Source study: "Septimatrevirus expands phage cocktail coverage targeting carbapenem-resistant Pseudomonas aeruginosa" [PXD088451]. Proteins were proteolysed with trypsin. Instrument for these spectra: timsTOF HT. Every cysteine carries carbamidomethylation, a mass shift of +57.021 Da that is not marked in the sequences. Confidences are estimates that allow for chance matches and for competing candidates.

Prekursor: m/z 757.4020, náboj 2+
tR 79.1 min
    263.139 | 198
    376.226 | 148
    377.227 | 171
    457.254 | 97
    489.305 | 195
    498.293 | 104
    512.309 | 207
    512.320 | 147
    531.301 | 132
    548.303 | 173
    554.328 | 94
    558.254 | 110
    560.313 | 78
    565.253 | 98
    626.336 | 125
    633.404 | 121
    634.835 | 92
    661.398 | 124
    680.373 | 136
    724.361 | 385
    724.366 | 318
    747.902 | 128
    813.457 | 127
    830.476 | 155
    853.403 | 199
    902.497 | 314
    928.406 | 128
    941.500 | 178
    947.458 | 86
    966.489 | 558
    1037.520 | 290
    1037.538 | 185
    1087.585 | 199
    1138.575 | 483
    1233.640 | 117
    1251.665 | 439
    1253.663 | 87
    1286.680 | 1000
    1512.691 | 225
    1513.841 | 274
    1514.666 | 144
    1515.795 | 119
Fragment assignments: 263.139: b2 | 376.226: b3 | 548.303: b5 | 626.336: y11++ | 661.398: b6 | 724.361: y6 | 853.403: y7 | 966.489: y8 | 1037.520: y9 | 1138.575: y10 | 1233.640: y11-H2O | 1251.665: y11
Suggested sequence: YVITALEYDLASR (prob. 99%)
Mods: none; Formula: C69H108N16O22; Intensity explained: 37%; Backbone bonds with an ion: 6 of 12; Source protein: Phage protein (A0A6M4B7D8); Protein positions: 261-273; Observed mass: 1512.789 Da; Peptide ends: one end was not made by the enzyme; Order not fixed by the main ion series: Y1-V2, Y8-R13